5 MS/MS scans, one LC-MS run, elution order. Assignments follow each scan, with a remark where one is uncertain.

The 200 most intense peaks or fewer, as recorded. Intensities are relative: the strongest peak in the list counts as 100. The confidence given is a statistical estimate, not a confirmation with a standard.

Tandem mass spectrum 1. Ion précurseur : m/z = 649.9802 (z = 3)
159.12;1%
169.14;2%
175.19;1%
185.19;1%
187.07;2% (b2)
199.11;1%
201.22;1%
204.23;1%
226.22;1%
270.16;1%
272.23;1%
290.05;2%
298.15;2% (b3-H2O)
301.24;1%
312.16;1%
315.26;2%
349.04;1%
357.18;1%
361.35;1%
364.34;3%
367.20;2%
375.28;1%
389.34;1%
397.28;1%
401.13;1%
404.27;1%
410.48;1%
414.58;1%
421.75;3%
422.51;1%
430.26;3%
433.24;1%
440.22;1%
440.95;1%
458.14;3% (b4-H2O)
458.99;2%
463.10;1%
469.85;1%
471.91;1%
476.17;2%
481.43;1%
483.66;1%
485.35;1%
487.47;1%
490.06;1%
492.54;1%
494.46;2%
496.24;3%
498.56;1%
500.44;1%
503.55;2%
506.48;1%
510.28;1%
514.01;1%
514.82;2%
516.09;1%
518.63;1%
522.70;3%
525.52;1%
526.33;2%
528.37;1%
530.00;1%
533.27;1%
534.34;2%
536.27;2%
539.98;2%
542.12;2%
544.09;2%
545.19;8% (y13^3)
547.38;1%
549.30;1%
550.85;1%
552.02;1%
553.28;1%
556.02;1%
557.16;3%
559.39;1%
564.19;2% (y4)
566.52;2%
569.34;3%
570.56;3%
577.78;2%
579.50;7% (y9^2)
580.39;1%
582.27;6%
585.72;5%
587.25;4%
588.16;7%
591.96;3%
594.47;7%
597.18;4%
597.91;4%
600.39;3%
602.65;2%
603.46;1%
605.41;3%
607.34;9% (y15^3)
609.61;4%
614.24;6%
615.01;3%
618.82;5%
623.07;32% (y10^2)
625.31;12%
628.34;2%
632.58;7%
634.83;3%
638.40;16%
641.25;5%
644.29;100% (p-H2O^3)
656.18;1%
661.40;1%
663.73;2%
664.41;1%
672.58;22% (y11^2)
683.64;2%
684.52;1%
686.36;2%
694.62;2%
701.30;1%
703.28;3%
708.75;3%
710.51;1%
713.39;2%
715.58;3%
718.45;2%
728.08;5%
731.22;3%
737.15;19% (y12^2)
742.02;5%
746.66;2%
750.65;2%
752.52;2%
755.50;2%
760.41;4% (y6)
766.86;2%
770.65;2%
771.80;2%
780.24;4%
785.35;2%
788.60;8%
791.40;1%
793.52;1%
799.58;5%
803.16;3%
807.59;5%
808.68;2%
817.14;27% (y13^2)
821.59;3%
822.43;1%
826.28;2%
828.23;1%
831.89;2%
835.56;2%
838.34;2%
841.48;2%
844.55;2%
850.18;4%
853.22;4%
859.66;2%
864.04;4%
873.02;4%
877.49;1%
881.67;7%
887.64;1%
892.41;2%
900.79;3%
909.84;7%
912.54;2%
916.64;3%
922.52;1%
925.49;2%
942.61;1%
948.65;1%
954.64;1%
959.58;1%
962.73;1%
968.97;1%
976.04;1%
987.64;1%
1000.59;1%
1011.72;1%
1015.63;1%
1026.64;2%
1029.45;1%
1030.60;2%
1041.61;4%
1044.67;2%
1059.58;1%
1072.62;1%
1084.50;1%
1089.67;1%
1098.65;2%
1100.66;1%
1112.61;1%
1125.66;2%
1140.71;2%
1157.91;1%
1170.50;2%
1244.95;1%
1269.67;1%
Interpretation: EGEC(cam)EVSLKRPVC(cam)AE(cam)K
ID confidence: 0.65
Competing matches: EGEC(cam)EVSLKRPVC(cam)AEK(cam) - 0.10

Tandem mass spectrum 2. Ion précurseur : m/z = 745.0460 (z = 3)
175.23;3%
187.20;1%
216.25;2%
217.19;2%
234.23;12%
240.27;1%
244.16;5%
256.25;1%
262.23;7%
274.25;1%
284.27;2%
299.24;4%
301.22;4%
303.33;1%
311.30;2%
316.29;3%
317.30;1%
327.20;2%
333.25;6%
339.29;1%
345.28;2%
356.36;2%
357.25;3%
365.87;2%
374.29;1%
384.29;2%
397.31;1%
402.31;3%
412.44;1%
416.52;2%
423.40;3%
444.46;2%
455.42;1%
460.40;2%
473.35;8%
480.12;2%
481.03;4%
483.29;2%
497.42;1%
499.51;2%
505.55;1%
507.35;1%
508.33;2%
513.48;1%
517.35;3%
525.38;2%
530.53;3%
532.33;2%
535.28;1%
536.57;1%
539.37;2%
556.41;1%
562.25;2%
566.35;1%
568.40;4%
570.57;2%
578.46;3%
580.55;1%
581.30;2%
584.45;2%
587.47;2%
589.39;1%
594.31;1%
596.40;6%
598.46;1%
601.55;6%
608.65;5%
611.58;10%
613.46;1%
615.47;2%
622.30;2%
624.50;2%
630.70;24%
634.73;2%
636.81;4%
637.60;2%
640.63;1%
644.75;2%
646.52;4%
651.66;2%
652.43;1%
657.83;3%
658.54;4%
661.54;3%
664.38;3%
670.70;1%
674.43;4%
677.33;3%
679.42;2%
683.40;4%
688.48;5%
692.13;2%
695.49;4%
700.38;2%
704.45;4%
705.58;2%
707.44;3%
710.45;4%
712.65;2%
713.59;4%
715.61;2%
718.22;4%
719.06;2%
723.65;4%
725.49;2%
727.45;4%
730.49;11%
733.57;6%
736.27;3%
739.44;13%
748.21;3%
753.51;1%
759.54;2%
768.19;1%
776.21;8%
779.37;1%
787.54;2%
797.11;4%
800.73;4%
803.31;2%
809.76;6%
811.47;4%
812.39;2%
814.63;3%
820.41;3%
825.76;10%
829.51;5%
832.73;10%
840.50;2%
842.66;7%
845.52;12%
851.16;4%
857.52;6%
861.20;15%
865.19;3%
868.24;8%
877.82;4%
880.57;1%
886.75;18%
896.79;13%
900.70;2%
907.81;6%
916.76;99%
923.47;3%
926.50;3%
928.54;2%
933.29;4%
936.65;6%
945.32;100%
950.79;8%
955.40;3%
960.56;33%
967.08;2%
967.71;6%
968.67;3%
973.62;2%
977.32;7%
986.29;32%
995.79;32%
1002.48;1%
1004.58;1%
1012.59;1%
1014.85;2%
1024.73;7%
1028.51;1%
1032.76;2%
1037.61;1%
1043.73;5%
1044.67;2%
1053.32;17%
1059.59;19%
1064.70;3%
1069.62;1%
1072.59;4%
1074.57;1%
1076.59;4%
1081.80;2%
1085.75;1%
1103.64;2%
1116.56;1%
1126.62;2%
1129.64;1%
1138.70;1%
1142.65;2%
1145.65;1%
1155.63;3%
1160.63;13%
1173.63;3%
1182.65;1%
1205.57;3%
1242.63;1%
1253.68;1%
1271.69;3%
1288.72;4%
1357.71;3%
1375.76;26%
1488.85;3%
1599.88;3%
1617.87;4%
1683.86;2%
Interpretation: no confident match

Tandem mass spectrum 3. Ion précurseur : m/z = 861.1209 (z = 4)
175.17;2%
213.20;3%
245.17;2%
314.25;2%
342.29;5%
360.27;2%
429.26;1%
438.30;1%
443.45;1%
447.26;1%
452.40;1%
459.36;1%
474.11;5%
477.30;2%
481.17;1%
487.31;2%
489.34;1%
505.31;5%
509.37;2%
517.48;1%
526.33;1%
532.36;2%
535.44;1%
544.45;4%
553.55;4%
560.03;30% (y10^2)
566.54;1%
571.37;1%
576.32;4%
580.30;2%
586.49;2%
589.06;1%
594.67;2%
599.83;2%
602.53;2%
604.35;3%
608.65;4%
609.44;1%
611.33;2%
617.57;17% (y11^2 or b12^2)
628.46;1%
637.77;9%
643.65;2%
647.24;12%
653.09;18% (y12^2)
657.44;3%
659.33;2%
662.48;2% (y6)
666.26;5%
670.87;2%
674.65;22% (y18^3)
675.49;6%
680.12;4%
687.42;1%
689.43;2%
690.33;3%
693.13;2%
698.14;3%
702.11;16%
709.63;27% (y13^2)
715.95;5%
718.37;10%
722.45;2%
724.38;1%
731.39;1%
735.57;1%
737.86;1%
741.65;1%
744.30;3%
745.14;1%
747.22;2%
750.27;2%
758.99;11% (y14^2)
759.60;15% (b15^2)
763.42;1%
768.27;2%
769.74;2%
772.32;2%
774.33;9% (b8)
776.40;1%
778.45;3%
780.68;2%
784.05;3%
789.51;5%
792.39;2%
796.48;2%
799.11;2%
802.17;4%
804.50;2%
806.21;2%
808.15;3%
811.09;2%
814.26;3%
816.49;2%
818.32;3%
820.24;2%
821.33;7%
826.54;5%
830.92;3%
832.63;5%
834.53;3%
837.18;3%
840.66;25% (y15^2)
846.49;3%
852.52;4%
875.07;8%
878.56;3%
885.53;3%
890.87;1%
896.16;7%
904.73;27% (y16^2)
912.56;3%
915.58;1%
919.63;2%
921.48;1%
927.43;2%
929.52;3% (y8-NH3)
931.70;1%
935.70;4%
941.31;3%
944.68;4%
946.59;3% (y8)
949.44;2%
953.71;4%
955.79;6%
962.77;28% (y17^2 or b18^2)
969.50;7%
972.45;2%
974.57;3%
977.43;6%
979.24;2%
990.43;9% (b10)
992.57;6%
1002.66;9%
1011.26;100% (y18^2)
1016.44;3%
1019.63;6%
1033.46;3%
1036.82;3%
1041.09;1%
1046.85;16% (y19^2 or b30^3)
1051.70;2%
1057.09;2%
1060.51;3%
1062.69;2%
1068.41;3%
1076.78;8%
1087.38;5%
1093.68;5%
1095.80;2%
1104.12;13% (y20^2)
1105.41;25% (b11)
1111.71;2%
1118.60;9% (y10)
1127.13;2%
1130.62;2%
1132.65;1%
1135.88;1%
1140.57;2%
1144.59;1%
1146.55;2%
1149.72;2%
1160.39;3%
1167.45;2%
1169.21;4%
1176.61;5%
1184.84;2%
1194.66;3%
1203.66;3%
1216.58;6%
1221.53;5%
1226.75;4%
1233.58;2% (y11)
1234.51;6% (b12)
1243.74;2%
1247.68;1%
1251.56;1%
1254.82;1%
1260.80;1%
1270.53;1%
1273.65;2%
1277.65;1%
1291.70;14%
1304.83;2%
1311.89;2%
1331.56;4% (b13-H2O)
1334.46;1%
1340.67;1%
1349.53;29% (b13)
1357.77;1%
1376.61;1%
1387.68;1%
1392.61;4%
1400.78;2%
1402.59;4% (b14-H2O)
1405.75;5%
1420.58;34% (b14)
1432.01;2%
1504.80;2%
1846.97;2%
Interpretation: GAGSDRDDESDEDAPDEYVLAN(deam)GDRQTGLSER as its M+1 isotope
ID confidence: 0.80
Competing matches: -

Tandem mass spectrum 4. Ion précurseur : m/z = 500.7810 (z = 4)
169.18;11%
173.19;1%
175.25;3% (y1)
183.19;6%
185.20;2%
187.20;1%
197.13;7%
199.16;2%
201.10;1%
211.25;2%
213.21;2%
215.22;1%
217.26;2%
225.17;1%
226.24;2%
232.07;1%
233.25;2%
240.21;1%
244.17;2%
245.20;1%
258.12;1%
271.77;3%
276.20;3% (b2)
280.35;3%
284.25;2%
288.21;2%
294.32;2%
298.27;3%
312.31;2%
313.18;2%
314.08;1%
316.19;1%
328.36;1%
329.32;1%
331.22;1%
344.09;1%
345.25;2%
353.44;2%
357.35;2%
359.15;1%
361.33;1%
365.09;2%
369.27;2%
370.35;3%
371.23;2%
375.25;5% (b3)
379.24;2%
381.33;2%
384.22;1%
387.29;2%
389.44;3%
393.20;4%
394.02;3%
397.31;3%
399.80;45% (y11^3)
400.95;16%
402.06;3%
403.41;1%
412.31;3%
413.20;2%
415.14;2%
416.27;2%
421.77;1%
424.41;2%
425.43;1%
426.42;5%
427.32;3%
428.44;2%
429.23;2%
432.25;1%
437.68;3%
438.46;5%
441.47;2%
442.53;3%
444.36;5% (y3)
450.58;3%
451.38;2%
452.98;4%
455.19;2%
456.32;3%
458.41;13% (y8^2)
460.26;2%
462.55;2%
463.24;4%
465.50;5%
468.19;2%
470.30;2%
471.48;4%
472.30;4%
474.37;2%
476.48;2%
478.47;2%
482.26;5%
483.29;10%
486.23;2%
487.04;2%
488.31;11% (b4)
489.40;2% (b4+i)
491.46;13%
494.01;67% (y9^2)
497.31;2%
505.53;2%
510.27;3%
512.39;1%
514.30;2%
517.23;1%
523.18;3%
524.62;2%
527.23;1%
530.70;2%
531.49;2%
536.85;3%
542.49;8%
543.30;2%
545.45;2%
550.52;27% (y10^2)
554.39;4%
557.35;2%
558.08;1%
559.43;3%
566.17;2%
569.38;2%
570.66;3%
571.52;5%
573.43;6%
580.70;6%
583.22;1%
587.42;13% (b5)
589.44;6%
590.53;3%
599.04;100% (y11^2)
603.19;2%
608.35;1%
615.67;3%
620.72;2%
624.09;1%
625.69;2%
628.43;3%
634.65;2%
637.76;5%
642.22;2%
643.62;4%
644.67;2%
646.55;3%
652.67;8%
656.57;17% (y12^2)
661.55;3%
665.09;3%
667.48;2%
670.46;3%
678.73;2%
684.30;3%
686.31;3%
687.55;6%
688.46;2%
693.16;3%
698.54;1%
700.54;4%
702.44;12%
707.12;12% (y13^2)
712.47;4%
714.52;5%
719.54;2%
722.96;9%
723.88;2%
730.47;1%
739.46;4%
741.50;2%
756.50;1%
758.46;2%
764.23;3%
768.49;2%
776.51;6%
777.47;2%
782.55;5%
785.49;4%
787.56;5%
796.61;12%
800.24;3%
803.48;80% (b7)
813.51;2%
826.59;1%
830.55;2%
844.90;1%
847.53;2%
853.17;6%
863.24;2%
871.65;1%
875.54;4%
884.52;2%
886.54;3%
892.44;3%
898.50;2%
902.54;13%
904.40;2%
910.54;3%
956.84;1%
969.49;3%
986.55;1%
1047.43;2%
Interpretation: M(ox)KVLVTDPIADAGLDRLR as its M+1 isotope
ID confidence: 0.99
Competing matches: -
Chemical formula: C86H151N25O27S
Cleavages seen: 11 of 17
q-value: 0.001

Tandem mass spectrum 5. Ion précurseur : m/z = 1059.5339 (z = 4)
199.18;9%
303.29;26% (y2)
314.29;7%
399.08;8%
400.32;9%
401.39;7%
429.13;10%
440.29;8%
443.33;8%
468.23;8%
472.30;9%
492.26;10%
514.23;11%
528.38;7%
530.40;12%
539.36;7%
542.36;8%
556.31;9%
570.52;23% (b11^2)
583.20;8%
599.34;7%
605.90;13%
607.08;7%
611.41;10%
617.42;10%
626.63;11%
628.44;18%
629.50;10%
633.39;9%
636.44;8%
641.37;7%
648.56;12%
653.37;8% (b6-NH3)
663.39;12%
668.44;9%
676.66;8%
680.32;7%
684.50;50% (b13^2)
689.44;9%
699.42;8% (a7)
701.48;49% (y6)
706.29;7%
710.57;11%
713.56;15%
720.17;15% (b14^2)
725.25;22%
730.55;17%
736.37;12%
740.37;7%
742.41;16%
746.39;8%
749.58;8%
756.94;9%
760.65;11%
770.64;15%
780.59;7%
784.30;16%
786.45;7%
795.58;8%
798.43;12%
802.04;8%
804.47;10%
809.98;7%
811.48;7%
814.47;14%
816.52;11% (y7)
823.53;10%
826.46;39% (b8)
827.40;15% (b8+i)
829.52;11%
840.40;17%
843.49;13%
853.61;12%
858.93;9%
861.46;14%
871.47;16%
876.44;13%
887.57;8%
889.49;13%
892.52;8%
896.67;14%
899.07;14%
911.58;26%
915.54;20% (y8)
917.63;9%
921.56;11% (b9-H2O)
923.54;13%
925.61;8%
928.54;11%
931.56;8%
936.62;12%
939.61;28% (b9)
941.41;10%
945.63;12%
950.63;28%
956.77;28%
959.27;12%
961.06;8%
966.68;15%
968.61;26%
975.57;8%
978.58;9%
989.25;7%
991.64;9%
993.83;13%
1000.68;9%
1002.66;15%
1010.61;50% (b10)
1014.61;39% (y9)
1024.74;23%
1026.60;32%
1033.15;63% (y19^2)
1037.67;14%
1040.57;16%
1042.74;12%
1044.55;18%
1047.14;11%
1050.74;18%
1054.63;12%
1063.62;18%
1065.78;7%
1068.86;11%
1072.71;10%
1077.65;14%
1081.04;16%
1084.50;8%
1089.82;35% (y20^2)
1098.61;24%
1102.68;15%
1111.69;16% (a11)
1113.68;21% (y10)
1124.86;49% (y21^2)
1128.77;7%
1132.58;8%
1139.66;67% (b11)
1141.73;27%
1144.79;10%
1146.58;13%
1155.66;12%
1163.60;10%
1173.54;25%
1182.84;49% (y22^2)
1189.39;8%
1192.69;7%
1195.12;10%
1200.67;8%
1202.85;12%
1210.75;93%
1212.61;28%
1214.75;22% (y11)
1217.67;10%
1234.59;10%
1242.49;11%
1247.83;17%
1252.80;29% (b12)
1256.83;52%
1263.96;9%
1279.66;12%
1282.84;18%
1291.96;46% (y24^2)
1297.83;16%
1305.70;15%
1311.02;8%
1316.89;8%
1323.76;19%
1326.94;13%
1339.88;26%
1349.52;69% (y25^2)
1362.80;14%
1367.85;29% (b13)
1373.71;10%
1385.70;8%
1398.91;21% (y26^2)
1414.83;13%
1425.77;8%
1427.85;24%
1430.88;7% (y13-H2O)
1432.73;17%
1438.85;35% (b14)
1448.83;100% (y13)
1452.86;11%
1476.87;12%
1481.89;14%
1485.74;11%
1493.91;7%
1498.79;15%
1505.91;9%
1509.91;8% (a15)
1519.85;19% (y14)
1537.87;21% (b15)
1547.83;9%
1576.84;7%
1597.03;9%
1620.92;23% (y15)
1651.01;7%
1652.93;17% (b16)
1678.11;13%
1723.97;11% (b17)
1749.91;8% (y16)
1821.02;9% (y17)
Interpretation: LLGDDRGVLAEIDAVDAFDAIEDAETAPHTVVVDGLIDQR as its M+1 isotope
ID confidence: 0.99
Competing matches: -
Chemical formula: C183H293N49O66
Cleavages seen: 26 of 39
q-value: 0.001

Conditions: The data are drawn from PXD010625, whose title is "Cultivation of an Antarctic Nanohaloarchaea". Experimental condition: run type: fraction series; organism: Candidatus Nanohaloarchaeum antarcticus with Halorubrum lacusprofundi (enrichment co-culture); material: cells (whole cell protein extract); extract: SDS-PAGE gel slice, in-gel trypsin digest; fraction: gel slice 52-95 kDa. Enzyme used for proteolysis: trypsin. The mass spectrometer was Orbitrap Fusion Lumos. Fragment tolerance: 0.5 m/z.